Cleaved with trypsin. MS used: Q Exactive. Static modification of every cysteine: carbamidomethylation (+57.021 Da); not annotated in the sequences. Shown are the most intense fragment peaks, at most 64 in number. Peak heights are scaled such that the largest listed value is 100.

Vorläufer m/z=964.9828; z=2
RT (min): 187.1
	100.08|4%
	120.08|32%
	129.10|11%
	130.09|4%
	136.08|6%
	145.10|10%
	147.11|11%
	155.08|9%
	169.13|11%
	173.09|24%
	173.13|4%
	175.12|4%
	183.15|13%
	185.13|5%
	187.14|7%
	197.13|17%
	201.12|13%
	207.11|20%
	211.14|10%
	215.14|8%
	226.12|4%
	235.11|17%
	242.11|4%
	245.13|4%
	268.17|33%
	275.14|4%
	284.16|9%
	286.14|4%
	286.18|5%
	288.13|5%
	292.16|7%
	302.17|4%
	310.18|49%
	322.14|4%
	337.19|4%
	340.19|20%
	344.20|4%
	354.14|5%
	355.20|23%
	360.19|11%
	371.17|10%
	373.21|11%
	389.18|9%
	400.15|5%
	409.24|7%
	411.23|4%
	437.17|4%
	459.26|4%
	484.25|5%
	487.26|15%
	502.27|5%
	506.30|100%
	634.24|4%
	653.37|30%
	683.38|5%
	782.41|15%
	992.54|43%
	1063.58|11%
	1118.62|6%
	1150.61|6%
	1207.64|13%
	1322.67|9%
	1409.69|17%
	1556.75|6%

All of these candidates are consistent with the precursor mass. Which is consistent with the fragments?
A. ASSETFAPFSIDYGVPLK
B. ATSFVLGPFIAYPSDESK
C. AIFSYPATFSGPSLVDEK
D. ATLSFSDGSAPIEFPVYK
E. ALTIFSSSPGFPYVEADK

Result: D, ATLSFSDGSAPIEFPVYK. Matched ions (b and y): 1 for A, 2 for B, 2 for C, 16 for D and 3 for E.

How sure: 0.99
Interpreted peaks:
y1 147.11
y2 310.18
y3 409.24
y4 506.30
y5 653.37
y6 782.41
y8 992.54
y9 1063.58
y10 1150.61
y11 1207.64
y12 1322.67
y13 1409.69
y14 1556.75
b2 173.09
b3 286.18
b4 373.21
y1-H2O 129.10
y1-NH3 130.09
y2-H2O 292.16
b2-H2O 155.08
b3-H2O 268.17
b4-H2O 355.20
b5-H2O 502.27
a2 145.10
internal PV-CO 169.13
internal LS-CO 173.13
internal PI-CO 183.15
internal TL-CO 187.14
internal PV 197.13
internal LS 201.12
internal SF-CO 207.11
internal PI 211.14
internal TL 215.14
internal SF 235.11
internal FP 245.13
internal TLS-H2O 284.16
internal TLS 302.17
internal SFS 322.14
internal PIE 340.19
internal FPV 344.20
internal PVY 360.19
internal APIE 411.23
internal SFSD 437.17
internal PIEF 487.26
internal PIEFPV 683.38
imm F 120.08
imm Y 136.08